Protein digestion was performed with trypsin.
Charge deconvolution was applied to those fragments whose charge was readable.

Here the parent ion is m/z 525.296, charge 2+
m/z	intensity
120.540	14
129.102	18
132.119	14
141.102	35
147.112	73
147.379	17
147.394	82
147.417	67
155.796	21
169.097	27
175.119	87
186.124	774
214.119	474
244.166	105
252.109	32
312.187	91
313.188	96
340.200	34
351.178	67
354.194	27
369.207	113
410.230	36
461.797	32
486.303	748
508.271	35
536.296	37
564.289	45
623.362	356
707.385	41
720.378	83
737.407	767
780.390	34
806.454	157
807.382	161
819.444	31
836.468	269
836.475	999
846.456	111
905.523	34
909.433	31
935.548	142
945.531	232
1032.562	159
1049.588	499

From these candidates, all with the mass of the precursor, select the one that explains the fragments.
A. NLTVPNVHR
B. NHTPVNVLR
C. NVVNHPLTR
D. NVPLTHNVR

It's C: NVVNHPLTR. Matched ions (b and y): 2 for A, 3 for B, 11 for C and 4 for D.

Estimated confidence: 0.99
Marked peaks: 836.475 y(7), 186.124 a(2), 737.407 y(6), 486.303 y(4), 1049.588 parent, 214.119 b(2), 623.362 y(5), 935.548 y(8), 369.207 y(6)(2+), 313.188 b(3), 312.187 y(5)(2+), 175.119 y(1), 720.378 y(6)-17, 351.178 int. VNH, 564.289 b(5), 536.296 a(5), 410.230 y(7)-17(2+), 252.109 int. NH, 819.444 y(7)-17